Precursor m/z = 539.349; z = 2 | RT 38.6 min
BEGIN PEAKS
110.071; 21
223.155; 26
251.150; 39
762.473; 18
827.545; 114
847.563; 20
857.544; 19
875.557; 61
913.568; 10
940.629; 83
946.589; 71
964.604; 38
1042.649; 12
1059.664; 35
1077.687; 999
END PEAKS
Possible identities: {"HLNLRKIAL": "high"}
Mods: none | Elemental formula: C49H88N16O11 | Theoretical neutral mass: 1076.6818 Da | Intensity explained: 94% | Cleavages seen: 5 of 8 | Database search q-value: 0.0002 | From protein: TATA box-binding protein-like 1 (TBPL1, P62380) | Neutral mass: 1076.683 Da
Fragment annotation: y7 at 827.55, y8 at 940.63, b2 at 251.15, b6 at 762.47, b7 at 875.56, b8 at 946.59, b7-H2O at 857.54, a2 at 223.16, a7 at 847.56, precursor at 1077.69, Imm-H at 110.07

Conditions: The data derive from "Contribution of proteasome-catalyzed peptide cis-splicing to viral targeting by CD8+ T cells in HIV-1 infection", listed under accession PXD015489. Species: Homo sapiens. Conditions of this sample: strain: C8166; material: T cell line cells; treatment: HIV-1 IIIB infection; extract: HLA class I-bound peptides (W6/32 immunoprecipitation). The peptides were not produced by a protease digestion step. Instrument = Orbitrap Fusion Lumos.